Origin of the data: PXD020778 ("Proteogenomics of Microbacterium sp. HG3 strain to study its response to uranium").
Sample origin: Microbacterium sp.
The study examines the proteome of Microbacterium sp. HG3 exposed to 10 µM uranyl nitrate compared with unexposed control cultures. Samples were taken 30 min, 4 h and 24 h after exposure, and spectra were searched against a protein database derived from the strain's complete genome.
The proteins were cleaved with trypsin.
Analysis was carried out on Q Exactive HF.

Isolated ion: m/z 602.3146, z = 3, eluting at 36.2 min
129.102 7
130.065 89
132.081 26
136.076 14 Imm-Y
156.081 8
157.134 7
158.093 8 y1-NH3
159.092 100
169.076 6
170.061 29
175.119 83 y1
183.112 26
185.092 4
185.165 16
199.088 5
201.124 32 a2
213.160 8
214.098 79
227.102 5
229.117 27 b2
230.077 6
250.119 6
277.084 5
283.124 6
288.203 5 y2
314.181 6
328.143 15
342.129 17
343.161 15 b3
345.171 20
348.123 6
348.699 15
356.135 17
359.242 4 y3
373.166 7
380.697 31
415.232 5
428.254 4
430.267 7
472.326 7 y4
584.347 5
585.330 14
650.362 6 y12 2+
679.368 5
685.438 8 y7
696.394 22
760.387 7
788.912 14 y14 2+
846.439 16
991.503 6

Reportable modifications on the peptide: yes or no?
Negative.

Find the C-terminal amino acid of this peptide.
Arginine [R].

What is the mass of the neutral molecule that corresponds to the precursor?
1803.922 Da = 3 × (m/z − 1.00728).

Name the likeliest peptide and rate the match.
LDNYDTNRQGGVIAIR
Reliability: firm
Close rivals: none in contention

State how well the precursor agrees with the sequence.
From the calculated m/z, 602.3149, an error of -0.4 ppm follows.

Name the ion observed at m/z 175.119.
Ion: y1. m/z: 175.119. Corresponds to the last residue (R), charge 1+.

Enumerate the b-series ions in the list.
b2 and b3.